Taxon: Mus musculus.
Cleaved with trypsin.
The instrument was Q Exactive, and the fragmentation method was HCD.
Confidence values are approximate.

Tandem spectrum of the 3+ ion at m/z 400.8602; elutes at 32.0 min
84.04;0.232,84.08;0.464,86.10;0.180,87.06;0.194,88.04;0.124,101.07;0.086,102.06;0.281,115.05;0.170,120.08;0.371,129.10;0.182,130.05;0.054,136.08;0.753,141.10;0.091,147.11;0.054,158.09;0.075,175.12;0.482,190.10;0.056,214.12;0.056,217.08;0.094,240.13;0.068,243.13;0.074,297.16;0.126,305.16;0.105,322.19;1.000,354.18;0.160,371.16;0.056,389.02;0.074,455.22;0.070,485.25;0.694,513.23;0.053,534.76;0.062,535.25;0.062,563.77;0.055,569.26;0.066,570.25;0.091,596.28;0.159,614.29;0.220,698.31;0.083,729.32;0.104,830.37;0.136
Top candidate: QK[GG]TDEYFR
Match confidence: 99%
Theoretical neutral mass: 1199.5571 Da
Precursor mass error: +1.4 ppm
Share of listed intensity explained: 72%
Bond coverage: 6 of 7
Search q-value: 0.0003
Protein's organism: Mus musculus
Order not shown by the fragments: Q1-K2
Peak assignments: 175.12: y1+, 322.19: y2+, 485.25: y3+, 243.13: y3++, 614.29: y4+, 729.32: y5+, 830.37: y6+, 158.09: y1-NH3+, 305.16: y2-NH3+, 596.28: y4-H2O+, 354.18: b2-NH3+, 455.22: b3-NH3+, 570.25: b4-NH3+, 698.31: b5-H2O+, 101.07: a1+, 217.08: internal TD, 84.04: imm E-H2O, 88.04: imm D, 102.06: imm E, 120.08: imm F, 136.08: imm Y